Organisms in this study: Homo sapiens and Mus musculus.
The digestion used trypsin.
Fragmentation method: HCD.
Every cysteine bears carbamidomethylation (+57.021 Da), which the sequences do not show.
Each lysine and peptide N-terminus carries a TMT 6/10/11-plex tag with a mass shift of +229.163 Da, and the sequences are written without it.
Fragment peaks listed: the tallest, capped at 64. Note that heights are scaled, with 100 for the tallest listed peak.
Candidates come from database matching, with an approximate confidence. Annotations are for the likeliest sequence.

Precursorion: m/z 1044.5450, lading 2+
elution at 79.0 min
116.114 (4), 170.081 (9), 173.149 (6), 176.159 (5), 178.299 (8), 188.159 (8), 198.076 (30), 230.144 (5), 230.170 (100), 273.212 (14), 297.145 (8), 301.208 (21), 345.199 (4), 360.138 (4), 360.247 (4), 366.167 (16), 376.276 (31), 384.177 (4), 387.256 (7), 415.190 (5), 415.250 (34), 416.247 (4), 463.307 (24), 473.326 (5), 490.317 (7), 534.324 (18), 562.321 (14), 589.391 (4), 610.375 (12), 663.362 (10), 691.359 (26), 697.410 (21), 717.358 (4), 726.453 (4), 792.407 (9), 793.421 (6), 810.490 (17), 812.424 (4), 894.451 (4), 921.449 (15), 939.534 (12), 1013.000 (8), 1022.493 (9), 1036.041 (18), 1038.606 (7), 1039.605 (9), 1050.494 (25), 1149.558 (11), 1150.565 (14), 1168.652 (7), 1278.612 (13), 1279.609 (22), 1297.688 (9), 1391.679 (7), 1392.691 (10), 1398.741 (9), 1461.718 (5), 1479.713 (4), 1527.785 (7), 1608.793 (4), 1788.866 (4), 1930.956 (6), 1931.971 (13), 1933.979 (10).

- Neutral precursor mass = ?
  2087.075 Da, the result of (m/z minus 1.00728) times 2.

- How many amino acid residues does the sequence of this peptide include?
  The peptide has 14 residues.

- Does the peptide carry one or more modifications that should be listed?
  The answer is no.

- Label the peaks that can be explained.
  y1 +K at 376.276, y2 +S at 463.307, y3 +F at 610.375, y4 +S at 697.410, y5 +L at 810.490, y6 +E at 939.534, y7 +V at 1038.606, y13 2+ at 894.451, b1 +A at 301.208, b2 +N at 415.250, b3 +F at 562.321, b4 +E at 691.359, b5 +T at 792.407, b6 +E at 921.449, b7 +E at 1050.494, b8 +V at 1149.558, b9 +E at 1278.612, b10 +L at 1391.679, a1 at 273.212, a2 at 387.256, a3 at 534.324, a4 at 663.362, a7 at 1022.493, precursor-NH3 2+ at 1036.041, int(ETE) at 360.138, tag ion at 230.170, b8 13C at 1150.565, b10 13C at 1392.691

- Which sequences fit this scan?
    ANFETEEVELSFSK 0.99

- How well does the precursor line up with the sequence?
  Error -3.5 ppm vs. calculated m/z 1044.5487.

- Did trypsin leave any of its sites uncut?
  Missed cleavages: none.

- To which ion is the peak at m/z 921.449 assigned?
  m/z 921.449 is due to b6, that is, the first 6 residues (ANFETE), charge 1+.